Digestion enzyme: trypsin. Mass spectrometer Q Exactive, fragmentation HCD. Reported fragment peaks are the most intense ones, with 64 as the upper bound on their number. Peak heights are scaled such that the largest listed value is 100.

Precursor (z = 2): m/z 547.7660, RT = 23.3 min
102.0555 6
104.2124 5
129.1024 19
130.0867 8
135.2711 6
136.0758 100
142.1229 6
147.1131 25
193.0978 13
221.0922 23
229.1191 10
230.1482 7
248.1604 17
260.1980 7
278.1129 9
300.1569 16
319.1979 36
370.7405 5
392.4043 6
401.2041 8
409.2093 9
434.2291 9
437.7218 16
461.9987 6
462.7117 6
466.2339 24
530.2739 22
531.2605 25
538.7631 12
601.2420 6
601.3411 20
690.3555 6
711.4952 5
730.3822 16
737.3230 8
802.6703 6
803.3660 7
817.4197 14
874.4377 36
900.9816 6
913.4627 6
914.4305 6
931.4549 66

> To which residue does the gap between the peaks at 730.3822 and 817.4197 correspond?
The gap comes to 87.0375. The residue that fits is serine (S), residue mass 87.0320.

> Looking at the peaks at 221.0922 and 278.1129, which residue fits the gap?
Spacing 57.0207 -> glycine (G), residue mass 57.0215.

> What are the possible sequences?
YGGSESRPNK
Match probability: 0.99

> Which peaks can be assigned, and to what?
imm(Y) = 136.0758, y9 = 931.4549, y8 = 874.4377, y1 = 147.1131, y9²⁺ = 466.2339, b2 = 221.0922, y5 = 601.3411, y1-H2O = 129.1024, y6 = 730.3822, y8²⁺ = 437.7218, y7 = 817.4197, a2 = 193.0978, prec-H2O²⁺ = 538.7631, y7²⁺ = 409.2093, b3 = 278.1129, y1-NH3 = 130.0867, b7 = 737.3230, y9-NH3 = 914.4305, imm(E) = 102.0555

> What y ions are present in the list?
y1, y5, y6, y7, y8 and y9.

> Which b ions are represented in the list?
b2, b3 and b7.

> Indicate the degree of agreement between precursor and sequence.
Error +2.0 ppm vs. calculated m/z 547.7649.